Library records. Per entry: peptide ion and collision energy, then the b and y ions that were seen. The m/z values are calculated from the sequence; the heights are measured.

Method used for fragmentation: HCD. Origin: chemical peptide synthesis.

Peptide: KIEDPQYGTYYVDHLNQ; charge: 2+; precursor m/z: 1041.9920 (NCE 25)
147.08;0.030(y_1) 242.19;0.030(b_2)
261.12;0.050(y_2) 371.23;0.100(b_3)
374.20;0.040(y_3) 486.26;1.000(b_4)
511.26;0.120(y_4) 626.29;0.140(y_5)
711.37;0.070(b_6) 725.36;0.060(y_6)
799.37;0.090(y_13++) 855.39;0.260(b_14++)
856.88;0.020(y_14++) 874.43;0.110(b_7)
888.42;0.070(y_7) 911.94;0.430(b_15++)
921.40;0.040(y_15++) 931.45;0.020(b_8)
968.96;0.480(b_16++) 977.94;0.130(y_16++)
1032.50;0.060(b_9) 1051.48;0.060(y_8)
1152.53;0.020(y_9) 1195.56;0.060(b_10)
1209.55;0.100(y_10) 1358.63;0.020(b_11)
1372.62;0.050(y_11) 1457.69;0.030(b_12)
1572.72;0.020(b_13) 1597.73;0.100(y_13)

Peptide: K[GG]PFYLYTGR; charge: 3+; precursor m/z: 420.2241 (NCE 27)
167.10;0.010(y_3++) 175.12;0.070(y_1)
232.14;0.130(y_2) 248.63;0.070(y_4++)
333.19;0.610(y_3) 340.20;0.080(b_2)
487.27;0.220(b_3) 496.25;1.000(y_4)
609.34;0.190(y_5) 650.33;0.700(b_4)
763.41;0.310(b_5) 772.40;0.040(y_6)
919.47;0.020(y_7) 926.48;0.020(b_6)

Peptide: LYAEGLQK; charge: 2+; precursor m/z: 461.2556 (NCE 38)
147.11;0.231(y_1) 275.17;0.680(y_2)
277.15;0.333(b_2) 348.19;0.038(b_3)
388.26;0.179(y_3) 445.28;0.756(y_4)
534.26;0.064(b_5) 574.32;0.359(y_5)
645.36;1.000(y_6) 808.42;0.282(y_7)

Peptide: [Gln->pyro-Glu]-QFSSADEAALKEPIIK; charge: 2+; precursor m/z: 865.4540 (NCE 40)
147.11;0.490(y_1) 259.11;0.460(b_2)
260.20;0.650(y_2) 346.14;0.330(b_3)
373.28;0.080(y_3) 433.17;0.170(b_4)
470.33;1.000(y_4) 491.82;0.020(y_9++)
504.21;0.160(b_5) 599.38;0.140(y_5)
619.24;0.210(b_6) 727.47;0.160(y_6)
748.28;0.180(b_7) 819.32;0.160(b_8)
840.56;0.100(y_7) 890.35;0.080(b_9)
911.59;0.090(y_8) 982.63;0.070(y_9)
1111.67;0.040(y_10) 1226.70;0.030(y_11)
1260.57;0.100(b_12) 1297.74;0.020(y_12)
1357.63;0.020(b_13)

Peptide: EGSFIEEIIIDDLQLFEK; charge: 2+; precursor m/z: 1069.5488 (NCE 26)
276.16;0.070(y_2) 421.17;0.070(b_4)
423.22;0.260(y_3) 534.26;0.250(b_5)
536.31;0.250(y_4) 663.30;0.240(b_6)
664.37;0.070(y_5) 777.45;0.090(y_6)
792.34;0.300(b_7) 892.48;0.220(y_7)
905.43;0.560(b_8) 1007.50;0.890(y_8)
1018.51;0.380(b_9) 1120.59;0.940(y_9)
1131.59;0.080(b_10) 1233.67;1.000(y_10)
1346.76;0.370(y_11) 1475.80;0.290(y_12)
1604.84;0.280(y_13)

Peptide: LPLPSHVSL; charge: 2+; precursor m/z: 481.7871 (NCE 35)
110.07;0.130(imm(H)) 132.10;0.070(y_1)
211.14;0.780(b_2) 219.13;0.210(y_2)
318.20;0.020(y_3) 320.18;0.070(y_6++)
323.19;0.080(b_6++) 324.23;0.060(b_3)
372.72;0.020(b_7++) 376.72;0.020(y_7++)
416.24;0.040(b_8++) 425.25;0.200(y_8++)
455.26;0.170(y_4) 542.29;0.080(y_5)
639.35;1.000(y_6) 645.37;0.130(b_6)
744.44;0.020(b_7) 752.43;0.210(y_7)
831.47;0.010(b_8) 849.48;0.090(y_8)

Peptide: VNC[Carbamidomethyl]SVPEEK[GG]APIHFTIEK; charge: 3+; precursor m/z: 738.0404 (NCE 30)
147.11;0.050(y_1) 214.12;0.120(b_2)
276.16;0.060(y_2) 374.15;0.080(b_3)
389.24;0.030(y_3) 461.18;0.050(b_4)
490.29;0.050(y_4) 492.78;0.020(y_8++)
560.25;0.020(b_5) 637.36;0.060(y_5)
649.37;0.020(y_10++) 713.89;0.060(y_11++)
774.41;0.080(y_6) 778.41;0.030(y_12++)
826.94;1.000(y_13++) 876.47;0.070(y_14++)
887.50;0.010(y_7) 919.99;0.040(y_15++)
984.55;0.230(y_8) 1000.00;0.060(y_16++)
1055.59;0.120(y_9) 1297.73;0.040(y_10)
1426.77;0.020(y_11) 1652.86;0.030(y_13)